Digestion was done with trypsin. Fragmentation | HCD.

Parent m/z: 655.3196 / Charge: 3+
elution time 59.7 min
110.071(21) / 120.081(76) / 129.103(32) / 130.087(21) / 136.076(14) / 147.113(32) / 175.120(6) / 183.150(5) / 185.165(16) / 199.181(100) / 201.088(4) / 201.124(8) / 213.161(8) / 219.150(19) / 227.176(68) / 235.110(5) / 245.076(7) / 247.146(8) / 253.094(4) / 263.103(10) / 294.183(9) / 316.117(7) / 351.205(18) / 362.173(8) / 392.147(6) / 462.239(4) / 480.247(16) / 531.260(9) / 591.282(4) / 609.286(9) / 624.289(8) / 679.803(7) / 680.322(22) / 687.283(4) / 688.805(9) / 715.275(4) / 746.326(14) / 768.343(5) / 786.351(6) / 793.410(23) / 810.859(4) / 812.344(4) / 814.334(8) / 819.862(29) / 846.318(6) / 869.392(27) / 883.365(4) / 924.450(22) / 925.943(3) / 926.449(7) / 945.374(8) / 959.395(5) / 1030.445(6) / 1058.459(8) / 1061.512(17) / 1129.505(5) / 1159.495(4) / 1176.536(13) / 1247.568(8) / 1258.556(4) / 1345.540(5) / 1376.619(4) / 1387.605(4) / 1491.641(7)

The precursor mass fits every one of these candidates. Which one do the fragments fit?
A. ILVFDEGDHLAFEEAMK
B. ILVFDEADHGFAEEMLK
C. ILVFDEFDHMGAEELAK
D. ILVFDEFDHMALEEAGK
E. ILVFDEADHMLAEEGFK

E, namely ILVFDEADHMLAEEGFK. The counts of b and y ions that match are 11 for A, 15 for B, 11 for C, 11 for D and 21 for E.

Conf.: 0.99
Matched peaks: 110.071: immonium H, 120.081: immonium F, 129.103: y1-H2O, 130.087: y1-NH3, 147.113: y1, 185.165: internal LV-CO, 199.181: a2, 201.088: internal EA, 213.161: internal LV, 219.150: internal VF-CO, 227.176: b2, 235.110: internal FD-CO, 245.076: internal DE, 247.146: internal VF, 253.094: internal DH, 263.103: internal FD, 294.183: y2, 316.117: internal DEA, 351.205: y3, 362.173: internal VFD, 392.147: internal FDE, 462.239: y4-H2O, 480.247: y4, 531.260: y9 2+, 591.282: y5-H2O, 609.286: y5, 624.289: y11 2+, 679.803: y12-H2O 2+, 680.322: y6, 688.805: y12 2+, 746.326: y13 2+, 793.410: y7, 810.859: y14-H2O 2+, 819.862: y14 2+, 869.392: y15 2+, 924.450: y8, 925.943: y16 2+, 926.449: y16 2+ isotope, 1061.512: y9, 1176.536: y10, 1247.568: y11, 1376.619: y12, 1491.641: y13